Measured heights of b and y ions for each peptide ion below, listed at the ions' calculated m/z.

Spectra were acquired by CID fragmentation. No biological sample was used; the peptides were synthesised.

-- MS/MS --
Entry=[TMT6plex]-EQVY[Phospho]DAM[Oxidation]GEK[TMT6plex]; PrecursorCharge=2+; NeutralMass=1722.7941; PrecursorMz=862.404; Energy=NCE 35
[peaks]
359.213 | 170 b1
376.276 | 240 y1
487.271 | 180 b2
505.318 | 40 y2
562.340 | 190 y3
586.340 | 130 b3
619.272 | 30 y8++
709.375 | 50 y4
780.412 | 600 y5
829.369 | 330 b4
895.439 | 50 y6
944.396 | 1000 b5
1015.434 | 120 b6
1138.469 | 90 y7
1162.469 | 80 b7
1219.490 | 40 b8
1237.537 | 80 y8
1348.533 | 240 b9

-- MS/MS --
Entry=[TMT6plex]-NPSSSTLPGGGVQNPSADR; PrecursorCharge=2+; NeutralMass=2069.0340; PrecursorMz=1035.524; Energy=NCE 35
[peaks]
344.213 | 120 b1
448.215 | 10 y4
528.298 | 30 b3
545.268 | 100 y5
615.330 | 40 b4
659.311 | 40 y6
702.362 | 50 b5
728.363 | 10 y15++
771.879 | 10 y16++
787.369 | 40 y7
803.410 | 180 b6
815.395 | 20 y17++
863.921 | 60 y18++
886.438 | 20 y8
916.494 | 570 b7
943.459 | 20 y9
1000.481 | 50 y10
1013.547 | 140 b8
1057.502 | 70 y11
1070.568 | 40 b9
1154.555 | 1000 y12
1184.611 | 20 b11
1267.639 | 60 y13
1283.679 | 40 b12
1368.687 | 90 y14
1411.738 | 90 b13
1455.719 | 90 y15
1525.781 | 140 b14
1542.751 | 50 y16
1726.835 | 290 y18
1780.903 | 20 b17
1895.930 | 120 b18

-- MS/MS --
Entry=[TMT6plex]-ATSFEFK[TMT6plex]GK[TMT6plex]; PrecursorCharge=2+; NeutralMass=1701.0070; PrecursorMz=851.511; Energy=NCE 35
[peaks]
301.207 | 190 b1
376.276 | 762 y1
402.255 | 238 b2
433.297 | 333 y2
469.315 | 286 y4++
489.287 | 214 b3
533.837 | 48 y5++
607.371 | 119 y6++
635.366 | 262 b7++
636.355 | 500 b4
650.887 | 286 y7++
663.877 | 214 b8++
701.411 | 667 y8++
765.398 | 1000 b5
790.555 | 881 y3
912.466 | 262 b6
937.624 | 881 y4
1066.666 | 405 y5
1213.734 | 357 y6
1269.724 | 405 b7
1300.767 | 381 y7
1326.746 | 286 b8
1401.814 | 405 y8

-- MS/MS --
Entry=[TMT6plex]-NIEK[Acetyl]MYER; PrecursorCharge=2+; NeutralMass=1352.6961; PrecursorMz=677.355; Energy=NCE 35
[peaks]
299.636 | 30 y4++
304.162 | 30 y2
344.213 | 430 b1
378.726 | 100 b4++
457.297 | 250 b2
467.225 | 90 y3
505.752 | 10 y7++
525.778 | 10 b6++
586.340 | 620 b3
598.265 | 160 y4
756.445 | 820 b4
768.371 | 810 y5
887.486 | 1000 b5
897.413 | 520 y6
1010.498 | 430 y7
1050.549 | 400 b6
1179.592 | 690 b7

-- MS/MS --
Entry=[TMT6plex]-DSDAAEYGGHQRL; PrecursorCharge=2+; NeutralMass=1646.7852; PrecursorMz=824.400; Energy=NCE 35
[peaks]
345.197 | 219 b1
416.262 | 31 y3
432.229 | 62 b2
547.256 | 1000 b3
553.320 | 47 y4
610.342 | 47 y5
616.773 | 47 b10++
618.293 | 156 b4
667.363 | 359 y6
680.802 | 94 b11++
689.330 | 250 b5
758.853 | 469 b12++
818.373 | 31 b6
830.427 | 234 y7
959.469 | 109 y8
981.436 | 109 b7
1030.506 | 125 y9
1038.458 | 62 b8
1095.479 | 109 b9
1101.544 | 922 y10
1216.571 | 47 y11
1232.538 | 62 b10
1303.603 | 234 y12
1360.597 | 31 b11

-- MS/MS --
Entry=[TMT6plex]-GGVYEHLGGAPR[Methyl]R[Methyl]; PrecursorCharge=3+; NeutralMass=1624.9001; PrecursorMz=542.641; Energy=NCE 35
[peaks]
180.129 | 20 y2++
189.135 | 110 y1
228.656 | 20 y3++
264.174 | 10 y4++
287.192 | 10 b1
321.196 | 20 y6++
344.213 | 30 b2
359.251 | 20 y2
377.738 | 60 y7++
436.727 | 900 b6++
443.282 | 80 b3
446.267 | 300 y8++
456.304 | 100 y3
493.269 | 260 b7++
510.789 | 190 y9++
521.780 | 680 b8++
527.341 | 1000 y4
550.290 | 90 b9++
584.363 | 80 y5
585.809 | 120 b10++
592.320 | 40 y10++
606.345 | 80 b4
634.335 | 30 b11++
641.384 | 300 y6
670.365 | 80 y12++
719.394 | 280 b12++
735.387 | 770 b5
754.468 | 70 y7
872.446 | 60 b6
1042.552 | 10 b8
1170.610 | 20 b10
1267.663 | 10 b11

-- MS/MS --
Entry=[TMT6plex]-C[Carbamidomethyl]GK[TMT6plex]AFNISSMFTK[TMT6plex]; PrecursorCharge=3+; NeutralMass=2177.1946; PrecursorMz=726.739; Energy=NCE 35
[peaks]
376.276 | 267 y1
378.220 | 22 y4++
390.201 | 56 b1
402.744 | 78 b3++
438.262 | 89 b4++
447.222 | 33 b2
465.252 | 11 y6++
477.323 | 233 y2
511.797 | 178 b5++
521.794 | 22 y7++
568.818 | 1000 b6++
578.815 | 22 y8++
624.392 | 389 y3
625.360 | 622 b7++
652.350 | 33 y9++
668.876 | 622 b8++
687.868 | 56 y10++
712.392 | 300 b9++
755.432 | 189 y4
777.912 | 322 b10++
804.480 | 44 b3
842.464 | 300 y5
851.446 | 222 b11++
866.497 | 22 y11++
875.517 | 33 b4
895.008 | 167 y12++
901.970 | 111 b12++
929.496 | 456 y6
1022.586 | 33 b5
1042.580 | 100 y7
1136.629 | 33 b6
1156.623 | 67 y8
1249.713 | 22 b7
1303.692 | 11 y9
1336.745 | 11 b8
1374.729 | 11 y10

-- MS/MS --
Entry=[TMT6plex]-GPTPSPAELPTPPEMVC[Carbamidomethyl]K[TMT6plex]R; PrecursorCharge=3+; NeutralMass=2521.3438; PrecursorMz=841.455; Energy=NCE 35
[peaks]
287.192 | 30 b1
461.762 | 80 y5++
485.292 | 160 b3
526.283 | 20 y6++
532.377 | 20 y2
574.810 | 40 y7++
582.345 | 20 b4
623.336 | 1000 y8++
669.377 | 300 b5
673.860 | 30 y9++
692.407 | 50 y3
722.386 | 500 y10++
766.430 | 60 b6
778.928 | 540 y11++
791.476 | 100 y4
878.968 | 20 y13++
922.516 | 80 y5
927.494 | 130 y14++
966.509 | 560 b8
971.010 | 10 y15++
1019.537 | 130 y16++
1051.559 | 70 y6
1070.061 | 20 y17++
1079.593 | 400 b9
1118.587 | 80 y18++
1148.612 | 130 y7
1174.623 | 130 b18++
1176.646 | 40 b10
1245.665 | 310 y8
1277.694 | 200 b11
1346.712 | 60 y9
1443.765 | 230 y10

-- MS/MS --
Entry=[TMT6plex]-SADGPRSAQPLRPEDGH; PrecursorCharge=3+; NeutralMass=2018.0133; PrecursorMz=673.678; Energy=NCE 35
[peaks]
317.202 | 10 b1
388.239 | 20 b2
407.224 | 10 b6++
450.740 | 10 b7++
503.266 | 640 b3
550.288 | 50 b9++
554.221 | 40 y5
560.288 | 20 b4
655.357 | 50 b11++
657.341 | 20 b5
681.847 | 50 y12++
710.322 | 10 y6
730.374 | 20 y13++
733.407 | 40 b12++
758.884 | 1000 y14++
816.398 | 20 y15++
846.455 | 20 b14++
851.916 | 10 y16++
903.968 | 30 b15++
920.458 | 30 y8
932.479 | 50 b16++
1206.586 | 10 y11

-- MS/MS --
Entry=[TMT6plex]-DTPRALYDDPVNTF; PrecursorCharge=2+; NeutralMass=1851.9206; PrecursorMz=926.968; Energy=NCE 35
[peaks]
345.197 | 60 b1
446.245 | 20 b2
523.795 | 20 b7++
577.298 | 130 y5
581.309 | 250 b8++
638.822 | 1000 b9++
687.349 | 40 b10++
692.325 | 30 y6
699.399 | 20 b4
704.349 | 10 y12++
736.883 | 90 b11++
770.436 | 10 b5
793.904 | 230 b12++
844.428 | 200 b13++
883.520 | 50 b6
1046.583 | 20 b7
1161.610 | 200 b8
1276.637 | 420 b9
1407.690 | 20 y12
1472.758 | 40 b11
1508.738 | 70 y13

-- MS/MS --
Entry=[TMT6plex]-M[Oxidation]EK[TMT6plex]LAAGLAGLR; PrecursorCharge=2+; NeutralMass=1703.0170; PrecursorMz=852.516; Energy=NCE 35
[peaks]
288.203 | 15 y2
329.206 | 15 y7++
345.224 | 108 y3
377.206 | 92 b1
416.262 | 108 y4
506.248 | 138 b2
529.346 | 46 y5
586.367 | 292 y6
588.347 | 92 b7++
599.895 | 1000 y10++
644.889 | 154 b8++
657.404 | 231 y7
664.417 | 292 y11++
680.407 | 154 b9++
708.918 | 185 b10++
728.441 | 646 y8
765.460 | 292 b11++
841.525 | 185 y9
863.506 | 92 b3
976.590 | 154 b4
1047.627 | 185 b5
1118.664 | 169 b6
1175.686 | 46 b7
1198.783 | 431 y10
1288.770 | 77 b8
1327.826 | 385 y11
1359.807 | 123 b9
1416.828 | 62 b10
1529.913 | 385 b11